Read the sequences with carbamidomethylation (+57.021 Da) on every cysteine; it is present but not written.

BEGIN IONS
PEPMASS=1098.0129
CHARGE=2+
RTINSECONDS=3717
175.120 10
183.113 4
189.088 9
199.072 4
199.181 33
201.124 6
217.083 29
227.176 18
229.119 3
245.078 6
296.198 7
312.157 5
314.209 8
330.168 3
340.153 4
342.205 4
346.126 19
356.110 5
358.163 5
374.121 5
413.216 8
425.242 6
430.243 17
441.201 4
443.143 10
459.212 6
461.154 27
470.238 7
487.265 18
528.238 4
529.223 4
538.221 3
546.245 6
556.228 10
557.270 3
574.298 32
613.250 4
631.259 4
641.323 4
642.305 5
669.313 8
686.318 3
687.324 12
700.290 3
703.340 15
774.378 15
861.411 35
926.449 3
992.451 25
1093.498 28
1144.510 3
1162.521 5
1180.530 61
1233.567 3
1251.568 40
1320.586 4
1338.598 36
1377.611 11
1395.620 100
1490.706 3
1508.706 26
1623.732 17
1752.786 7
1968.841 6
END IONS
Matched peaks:
- 175.120: y1
- 574.298: y5
- 703.340: y6
- 201.124: b2
- 330.168: b3
- 459.212: b4
- 557.270: y5-NH3
- 686.318: y6-NH3
- 183.113: b2-H2O
- 312.157: b3-H2O
- 441.201: b4-H2O
First choice: SLEEAEAYS[Formyl]RSQLEEQAAR (prob. 0.15); alternatively SLEEAEAYSRS[Formyl]QLEEQAAR (prob. 0.15); alternatively anything else (prob. 0.70)
The fragments leave the site open.

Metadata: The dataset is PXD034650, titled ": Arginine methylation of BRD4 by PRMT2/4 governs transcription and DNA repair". Taxon: Homo sapiens. Myc-BRD4 immunoprecipitated from transfected HEK293T, SDS-PAGE band excised, in-gel trypsin digestion; nanoLC C18 (50 cm) 180 min gradient on Orbitrap Fusion Lumos, DDA with alternating HCD/ETD. Sample details: strain: HEK293T; material: Myc-BRD4 immunoprecipitate gel band; genotype: overexpression of Myc-BRD4. Protease used: trypsin. Measured on Orbitrap Fusion Lumos (HCD).